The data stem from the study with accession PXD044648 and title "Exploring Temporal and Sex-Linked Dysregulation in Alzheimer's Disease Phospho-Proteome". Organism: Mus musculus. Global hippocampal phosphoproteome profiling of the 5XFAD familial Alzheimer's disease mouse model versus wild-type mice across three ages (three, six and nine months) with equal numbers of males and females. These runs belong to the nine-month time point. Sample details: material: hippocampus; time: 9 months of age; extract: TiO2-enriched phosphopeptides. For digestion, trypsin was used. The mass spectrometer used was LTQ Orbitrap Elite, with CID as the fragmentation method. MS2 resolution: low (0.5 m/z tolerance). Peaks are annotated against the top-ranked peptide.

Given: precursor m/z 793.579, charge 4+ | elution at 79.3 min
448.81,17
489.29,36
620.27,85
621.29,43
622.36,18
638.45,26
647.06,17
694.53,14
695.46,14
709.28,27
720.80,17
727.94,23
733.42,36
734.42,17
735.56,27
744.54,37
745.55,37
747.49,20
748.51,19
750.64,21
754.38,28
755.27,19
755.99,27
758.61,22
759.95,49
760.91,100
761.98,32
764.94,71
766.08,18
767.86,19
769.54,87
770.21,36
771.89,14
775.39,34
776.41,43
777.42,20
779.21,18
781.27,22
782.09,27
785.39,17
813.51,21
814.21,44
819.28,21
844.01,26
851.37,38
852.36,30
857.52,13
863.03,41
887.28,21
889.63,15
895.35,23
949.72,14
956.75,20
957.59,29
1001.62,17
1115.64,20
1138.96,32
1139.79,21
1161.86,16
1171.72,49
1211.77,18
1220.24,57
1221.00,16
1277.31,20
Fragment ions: y(4) (489.29); y(5) (620.27); y(6) (733.42); y(7) 2+ (448.81); y(14) 2+ (844.01); y(18) 3+ (709.28); y(21) 3+ (863.03); b(20) 2+ (1220.24); precursor-H3PO4 4+ (769.54); y(5) 13C (621.29); y(6) 13C (734.42)
Putative peptide: ELDDIS(ph)LT(ph)PDPEPTHEDPNYLMANER
Reliability: fairly confident, 90%
Modified residues: phosphorylation on S6 and phosphorylation on T8
Formula: C128H197N33O55P2S
Calculated mass: 3170.2829 Da
Explained intensity: 25%
Bond coverage: 7 of 25
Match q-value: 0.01
Precursor neutral mass: 3170.287 Da
Order taken from the database: E1-I5, S6-T8, P9-E12, P13-N19, A23-R26